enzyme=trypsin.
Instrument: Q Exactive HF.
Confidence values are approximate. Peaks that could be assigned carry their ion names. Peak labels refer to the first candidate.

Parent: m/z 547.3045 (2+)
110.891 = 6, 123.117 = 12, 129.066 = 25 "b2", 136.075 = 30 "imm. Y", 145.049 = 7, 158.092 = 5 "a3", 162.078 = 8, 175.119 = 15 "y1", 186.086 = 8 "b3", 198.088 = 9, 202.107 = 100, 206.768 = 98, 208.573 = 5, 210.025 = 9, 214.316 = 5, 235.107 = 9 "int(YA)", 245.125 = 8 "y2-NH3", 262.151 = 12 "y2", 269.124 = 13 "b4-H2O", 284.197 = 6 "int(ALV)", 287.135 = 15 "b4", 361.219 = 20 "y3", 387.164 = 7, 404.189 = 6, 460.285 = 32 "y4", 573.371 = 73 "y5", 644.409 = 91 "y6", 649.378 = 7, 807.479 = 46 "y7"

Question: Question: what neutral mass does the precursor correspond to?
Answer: 1092.594 Da, found by subtracting 1.00728 from the m/z and multiplying the difference by 2.

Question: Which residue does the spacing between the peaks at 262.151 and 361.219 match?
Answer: A residue mass of 99.068, that of valine (V), matches the observed gap of 99.068.

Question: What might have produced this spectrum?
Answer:
1) AGGTYALVVSR | 0.99